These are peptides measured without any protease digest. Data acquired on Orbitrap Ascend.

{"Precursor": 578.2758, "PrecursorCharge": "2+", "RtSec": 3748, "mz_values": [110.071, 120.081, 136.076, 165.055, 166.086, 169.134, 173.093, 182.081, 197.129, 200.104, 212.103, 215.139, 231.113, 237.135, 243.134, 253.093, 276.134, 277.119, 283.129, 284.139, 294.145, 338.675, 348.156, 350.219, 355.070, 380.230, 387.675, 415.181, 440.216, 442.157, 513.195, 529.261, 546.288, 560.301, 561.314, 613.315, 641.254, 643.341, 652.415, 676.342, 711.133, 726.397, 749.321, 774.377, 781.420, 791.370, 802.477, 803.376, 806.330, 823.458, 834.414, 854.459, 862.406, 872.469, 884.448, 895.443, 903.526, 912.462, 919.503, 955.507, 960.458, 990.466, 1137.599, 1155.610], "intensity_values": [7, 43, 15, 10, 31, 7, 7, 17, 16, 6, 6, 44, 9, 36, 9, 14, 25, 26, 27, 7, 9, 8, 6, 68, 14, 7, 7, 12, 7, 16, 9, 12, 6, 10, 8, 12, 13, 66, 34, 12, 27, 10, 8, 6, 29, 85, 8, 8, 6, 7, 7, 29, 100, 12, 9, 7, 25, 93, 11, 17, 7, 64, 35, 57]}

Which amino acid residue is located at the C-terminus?
Phenylalanine, symbol F.

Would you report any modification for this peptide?
Modifications to report: none.

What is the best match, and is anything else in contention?
VHIPNDDAQF
Conf.: 99%
Other candidates: n/a

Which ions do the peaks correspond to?
- 110.07: Imm-H
- 120.08: Imm-F
- 166.09: y1
- 237.14: b2
- 276.13: y2-H2O
- 277.12: y2-NH3
- 294.15: y2
- 338.68: b6 2+
- 348.16: y3-NH3
- 350.22: b3
- 387.68: b7-NH3 2+
- 440.22: internal-IPND
- 442.16: internal-PNDD
- 513.20: internal-PNDDA
- 561.31: b5
- 641.25: internal-PNDDAQ
- 676.34: b6
- 791.37: b7
- 806.33: y7
- 834.41: a8
- 862.41: b8
- 990.47: b9

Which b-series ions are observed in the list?
b2, b3, b5, b6, b7, b8 and b9.

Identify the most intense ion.
mz=862.406; ion=b8; description=the first 8 residues (VHIPNDDA), charge 1+

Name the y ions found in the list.
y1, y2 and y7.

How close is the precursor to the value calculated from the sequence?
By calculation the m/z is 578.2751, which means an error of +1.2 ppm.